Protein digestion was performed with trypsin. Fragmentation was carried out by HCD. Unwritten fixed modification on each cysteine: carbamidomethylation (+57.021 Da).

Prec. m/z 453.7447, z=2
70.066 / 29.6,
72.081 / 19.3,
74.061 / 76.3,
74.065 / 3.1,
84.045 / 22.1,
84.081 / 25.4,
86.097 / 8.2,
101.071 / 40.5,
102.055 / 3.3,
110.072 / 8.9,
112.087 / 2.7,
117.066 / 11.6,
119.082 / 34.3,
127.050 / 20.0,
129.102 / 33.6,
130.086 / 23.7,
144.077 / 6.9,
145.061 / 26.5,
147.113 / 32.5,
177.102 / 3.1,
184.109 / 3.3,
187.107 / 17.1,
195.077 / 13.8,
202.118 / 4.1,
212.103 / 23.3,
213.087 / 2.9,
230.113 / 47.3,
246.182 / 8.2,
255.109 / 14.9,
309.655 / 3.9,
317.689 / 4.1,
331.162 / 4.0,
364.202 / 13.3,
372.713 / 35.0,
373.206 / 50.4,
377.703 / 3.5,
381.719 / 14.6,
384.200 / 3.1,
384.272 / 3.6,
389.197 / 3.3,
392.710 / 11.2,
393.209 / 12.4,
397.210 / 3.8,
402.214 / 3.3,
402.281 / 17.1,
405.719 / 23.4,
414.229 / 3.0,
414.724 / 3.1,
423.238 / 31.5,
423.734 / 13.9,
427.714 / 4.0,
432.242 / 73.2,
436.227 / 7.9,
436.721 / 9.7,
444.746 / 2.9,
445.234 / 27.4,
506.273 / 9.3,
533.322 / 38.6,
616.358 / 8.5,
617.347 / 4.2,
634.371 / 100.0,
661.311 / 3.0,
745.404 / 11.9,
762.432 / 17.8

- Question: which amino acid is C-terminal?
  K = lysine.

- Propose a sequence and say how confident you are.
  [+43.0058]-TQTMRVK
ID confidence: 0.99

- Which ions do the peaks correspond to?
  y1+ (147.113), y2+ (246.182), y3+ (402.281), y4+ (533.322), y5+ (634.371), y5++ (317.689), y6+ (762.432), y6++ (381.719), b1+ (145.061), b5+ (661.311), b5++ (331.162), y1-H2O+ (129.102), y1-NH3+ (130.086), y3-H2O+ (384.272), y5-H2O+ (616.358), y5-NH3+ (617.347), y6-NH3+ (745.404), y6-H2O++ (372.713), y6-NH3++ (373.206), b2-H2O+ (255.109), a1+ (117.066), prec-H2O++ (444.746), prec-NH3++ (445.234), internal QT-CO (202.118), internal QT-H2O (212.103), internal QT (230.113), internal TMR (389.197), immonium V (72.081), immonium T (74.061), immonium Q-NH3 (84.045), immonium K-NH3 (84.081), immonium Q (101.071), immonium R-NH3 (112.087)